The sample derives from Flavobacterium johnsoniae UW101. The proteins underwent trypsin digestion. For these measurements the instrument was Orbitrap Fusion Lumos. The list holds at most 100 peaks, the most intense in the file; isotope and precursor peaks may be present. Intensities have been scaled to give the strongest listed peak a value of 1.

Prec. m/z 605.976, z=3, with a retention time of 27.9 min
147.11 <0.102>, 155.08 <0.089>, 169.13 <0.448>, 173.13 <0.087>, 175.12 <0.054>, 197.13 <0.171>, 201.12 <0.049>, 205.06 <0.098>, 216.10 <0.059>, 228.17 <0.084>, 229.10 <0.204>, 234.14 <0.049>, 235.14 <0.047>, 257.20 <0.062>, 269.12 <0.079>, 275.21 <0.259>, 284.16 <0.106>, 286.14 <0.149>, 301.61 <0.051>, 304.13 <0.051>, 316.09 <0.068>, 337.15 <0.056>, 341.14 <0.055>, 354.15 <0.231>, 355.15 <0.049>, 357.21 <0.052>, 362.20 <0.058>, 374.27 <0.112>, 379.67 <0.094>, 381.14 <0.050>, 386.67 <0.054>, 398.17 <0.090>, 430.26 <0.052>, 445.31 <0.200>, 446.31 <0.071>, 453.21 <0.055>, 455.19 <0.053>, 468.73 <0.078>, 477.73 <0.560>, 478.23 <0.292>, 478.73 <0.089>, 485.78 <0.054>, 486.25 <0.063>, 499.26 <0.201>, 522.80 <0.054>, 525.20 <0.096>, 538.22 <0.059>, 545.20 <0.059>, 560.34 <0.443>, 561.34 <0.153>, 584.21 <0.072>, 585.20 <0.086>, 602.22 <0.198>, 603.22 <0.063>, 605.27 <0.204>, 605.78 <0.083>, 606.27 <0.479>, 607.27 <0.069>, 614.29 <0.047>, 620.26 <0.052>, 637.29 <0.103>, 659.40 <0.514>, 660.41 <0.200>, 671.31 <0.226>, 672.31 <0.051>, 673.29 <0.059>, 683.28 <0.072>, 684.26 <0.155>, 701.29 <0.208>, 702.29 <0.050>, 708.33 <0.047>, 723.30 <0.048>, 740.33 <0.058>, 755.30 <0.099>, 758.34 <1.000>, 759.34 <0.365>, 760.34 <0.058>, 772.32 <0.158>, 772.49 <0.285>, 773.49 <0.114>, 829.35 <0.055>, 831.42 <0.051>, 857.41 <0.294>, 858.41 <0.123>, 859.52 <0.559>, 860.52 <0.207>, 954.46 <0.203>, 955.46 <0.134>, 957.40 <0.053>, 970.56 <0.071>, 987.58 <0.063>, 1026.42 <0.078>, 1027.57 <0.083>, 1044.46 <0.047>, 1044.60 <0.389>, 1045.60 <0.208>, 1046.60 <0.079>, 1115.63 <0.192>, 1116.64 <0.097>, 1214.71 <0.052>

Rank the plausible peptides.
GPNEGM(+15.99)VAGQSLVDAVKK (98%)

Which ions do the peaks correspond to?
147.11 -> y1, 155.08 -> b2, 173.13 -> internal SL-CO, 201.12 -> internal SL, 205.06 -> internal GM(+15.99), 216.10 -> internal QS, 228.17 -> internal VK, 257.20 -> y2-H2O, 269.12 -> b3, 275.21 -> y2, 286.14 -> internal VDA, 304.13 -> internal GM(+15.99)V, 341.14 -> internal PNE, 374.27 -> y3, 381.14 -> b4-NH3, 398.17 -> b4, 430.26 -> y8(2+), 445.31 -> y4, 446.31 -> y4 13C, 455.19 -> b5, 485.78 -> y9-NH3(2+), 522.80 -> y10(2+), 538.22 -> b6-CH4SO, 545.20 -> internal PNEGM(+15.99), 560.34 -> y5, 561.34 -> y5 13C, 584.21 -> b6-H2O, 585.20 -> b6-NH3, 602.22 -> b6, 603.22 -> b6 13C, 637.29 -> b7-CH4SO, 659.40 -> y6, 660.41 -> y6 13C, 673.29 -> a7, 683.28 -> b7-H2O, 684.26 -> b7-NH3, 701.29 -> b7, 702.29 -> b7 13C, 708.33 -> b8-CH4SO, 755.30 -> b8-NH3, 772.32 -> b8, 772.49 -> y7, 773.49 -> y7 13C, 829.35 -> b9, 831.42 -> y16(2+), 859.52 -> y8, 860.52 -> y8 13C, 957.40 -> b10, 970.56 -> y9-NH3, 987.58 -> y9, 1026.42 -> b11-H2O, 1027.57 -> y10-NH3, 1044.60 -> y10, 1045.60 -> y10 13C, 1046.60 -> y10 13C2, 1115.63 -> y11, 1116.64 -> y11 13C, 1214.71 -> y12

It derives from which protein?
Beta-N-acetylglucosaminidase-like protein Glycoside hydrolase family 20 (Fjoh_4556, A5FB64), residues 401 to 418.

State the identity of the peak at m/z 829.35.
m/z 829.35 is assigned as b9, that is, the first 9 residues (GPNEGMVAG), charge 1+.